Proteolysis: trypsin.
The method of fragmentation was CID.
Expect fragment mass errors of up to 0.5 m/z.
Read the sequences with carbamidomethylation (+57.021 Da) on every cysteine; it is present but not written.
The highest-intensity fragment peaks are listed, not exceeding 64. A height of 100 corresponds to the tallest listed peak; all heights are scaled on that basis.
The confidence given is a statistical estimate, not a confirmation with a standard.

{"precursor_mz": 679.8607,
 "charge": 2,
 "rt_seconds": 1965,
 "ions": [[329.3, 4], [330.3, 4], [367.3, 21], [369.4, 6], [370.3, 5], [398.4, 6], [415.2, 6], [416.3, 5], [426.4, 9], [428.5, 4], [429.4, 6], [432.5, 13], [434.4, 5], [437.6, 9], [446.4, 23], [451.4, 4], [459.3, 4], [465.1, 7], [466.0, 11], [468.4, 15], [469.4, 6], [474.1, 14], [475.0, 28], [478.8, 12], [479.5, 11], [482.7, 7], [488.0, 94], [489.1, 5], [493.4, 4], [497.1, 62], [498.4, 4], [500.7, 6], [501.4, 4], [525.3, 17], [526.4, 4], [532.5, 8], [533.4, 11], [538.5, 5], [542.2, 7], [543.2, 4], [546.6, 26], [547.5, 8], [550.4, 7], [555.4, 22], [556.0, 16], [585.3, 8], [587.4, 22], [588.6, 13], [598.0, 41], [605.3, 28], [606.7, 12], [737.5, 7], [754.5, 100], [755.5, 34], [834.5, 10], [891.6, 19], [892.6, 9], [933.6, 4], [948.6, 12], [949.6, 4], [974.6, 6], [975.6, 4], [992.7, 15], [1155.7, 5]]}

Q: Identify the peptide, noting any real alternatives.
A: RAVVVGGDHTYGK
Reliability: confident, 99%

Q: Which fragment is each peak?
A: 754.5 b8 | 488.0 b10-H2O++ | 497.1 b10++ | 598.0 b12-H2O++ | 755.5 b8 iso1 | 605.3 y5 | 446.4 b9++ | 587.4 y5-H2O | 367.3 y3 | 891.6 b9 | 525.3 b5 | 992.7 b10 | 468.4 y4 | 834.5 y8 | 892.6 b9 iso1 | 426.4 b4 | 737.5 b8-NH3 | 469.4 y4 iso1 | 974.6 b10-H2O | 398.4 a4 | 1155.7 b11 | 526.4 b5 iso1 | 933.6 y9

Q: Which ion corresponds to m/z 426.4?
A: m/z 426.4 = b4; the first 4 residues (RAVV), charge 1+.

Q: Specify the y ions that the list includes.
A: y3, y4, y5, y8 and y9.

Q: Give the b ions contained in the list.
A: b4, b5, b8, b9, b10 and b11.

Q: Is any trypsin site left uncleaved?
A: The enzyme failed to cut after R1, giving a count of 1.